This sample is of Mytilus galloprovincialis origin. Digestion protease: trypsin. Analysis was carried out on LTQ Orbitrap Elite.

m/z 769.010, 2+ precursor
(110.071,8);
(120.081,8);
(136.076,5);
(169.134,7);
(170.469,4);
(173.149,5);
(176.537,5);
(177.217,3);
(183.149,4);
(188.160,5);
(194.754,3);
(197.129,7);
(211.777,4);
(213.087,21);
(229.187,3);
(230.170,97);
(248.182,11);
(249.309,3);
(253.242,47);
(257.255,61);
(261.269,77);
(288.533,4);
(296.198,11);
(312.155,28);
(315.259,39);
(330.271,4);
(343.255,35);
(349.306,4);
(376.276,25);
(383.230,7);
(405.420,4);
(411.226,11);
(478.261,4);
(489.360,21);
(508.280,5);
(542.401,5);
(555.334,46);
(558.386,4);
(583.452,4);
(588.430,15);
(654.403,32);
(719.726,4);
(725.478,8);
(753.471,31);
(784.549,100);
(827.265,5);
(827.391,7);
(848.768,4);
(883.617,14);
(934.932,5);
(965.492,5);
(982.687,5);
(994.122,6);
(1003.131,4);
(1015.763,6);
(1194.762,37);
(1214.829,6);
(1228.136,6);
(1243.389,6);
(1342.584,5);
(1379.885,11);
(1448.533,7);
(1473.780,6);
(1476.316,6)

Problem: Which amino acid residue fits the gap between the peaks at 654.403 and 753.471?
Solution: Observed 99.068, residue mass 99.068, matched to valine (V).

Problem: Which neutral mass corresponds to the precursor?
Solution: That works out to 1536.005 Da: (m/z − 1.00728) × 2.

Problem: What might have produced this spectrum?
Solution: [+229.1629]-LPDVVPVVLK[+229.1629]
Reliability: 99%
Also possible: nothing close

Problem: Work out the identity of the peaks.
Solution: y5 784.549, cleaved tag 230.170, b3 555.334, a1 315.259, y9 1194.762, b1 343.255, b4 654.403, b5 753.471, int(PDV) 312.155, y1 376.276, y2 489.360, int(PD) 213.087, y3 588.430, y6 883.617, int(PDVV) 411.226, int(VVP) 296.198, a5 725.478, int(VP-CO) 169.134, int(VP) 197.129, y7 982.687, int(PDVVP) 508.280

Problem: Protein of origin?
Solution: Tubulin-specific chaperone D (MGAL_10B022415, A0A8B6GFI1), residues 368 to 377.

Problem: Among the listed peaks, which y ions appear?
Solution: y1, y2, y3, y5, y6, y7 and y9.

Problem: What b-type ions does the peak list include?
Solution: b1, b3, b4 and b5.

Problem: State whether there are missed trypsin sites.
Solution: No site was missed.